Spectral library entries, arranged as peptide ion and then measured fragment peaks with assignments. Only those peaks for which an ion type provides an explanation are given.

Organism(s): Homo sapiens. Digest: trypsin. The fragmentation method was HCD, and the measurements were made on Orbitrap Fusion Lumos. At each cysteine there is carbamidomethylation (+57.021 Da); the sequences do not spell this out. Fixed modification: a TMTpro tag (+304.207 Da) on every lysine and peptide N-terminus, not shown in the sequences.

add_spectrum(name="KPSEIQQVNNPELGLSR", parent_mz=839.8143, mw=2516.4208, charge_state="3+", ions=[(175.119,16,"y1"),(227.103,4,"internal PE"),(262.151,11,"y2"),(305.214,12,"intact tag"),(369.262,43,"b1^2"),(375.235,5,"y3"),(432.256,20,"y4"),(461.305,7,"b3^2"),(525.826,61,"b4^2"),(545.340,33,"y5"),(582.367,27,"b5^2"),(646.397,48,"b6^2"),(674.379,4,"y6"),(683.336,4,"internal PSEIQQ"),(709.522,4,"a1"),(710.427,56,"b7^2"),(737.517,32,"b1"),(753.427,4,"y7-H2O"),(754.412,5,"y7-NH3"),(759.960,19,"b8^2"),(760.462,20,"b8^2+i"),(771.436,63,"y7"),(816.983,17,"b9^2"),(834.142,24,"precursor-NH3^3"),(834.474,70,"precursor-NH3^3+i"),(865.491,6,"b10-NH3^2"),(865.992,10,"b10-NH3^2+i"),(868.455,7,"y8-NH3"),(874.004,21,"b10^2"),(885.478,25,"y8"),(982.496,6,"y9-NH3"),(987.050,5,"b12^2"),(987.552,8,"b12^2+i"),(999.522,60,"y9"),(1050.641,8,"b4"),(1098.590,30,"y10"),(1163.729,8,"b5"),(1208.637,4,"y11-H2O"),(1209.626,9,"y11-NH3"),(1226.649,28,"y11"),(1227.652,32,"y11+i"),(1291.786,8,"b6"),(1336.697,4,"y12-H2O"),(1337.684,8,"y12-NH3"),(1338.689,11,"y12-NH3+i"),(1354.706,27,"y12"),(1419.844,5,"b7"),(1467.793,17,"y13"),(1468.793,18,"y13+i"),(1596.832,4,"y14"),(1597.832,4,"y14+i"),(1763.897,8,"y16-NH3"),(1764.898,16,"y16-NH3+i"),(1780.918,54,"y16"),(1781.919,100,"y16+i")])
Probability: 99%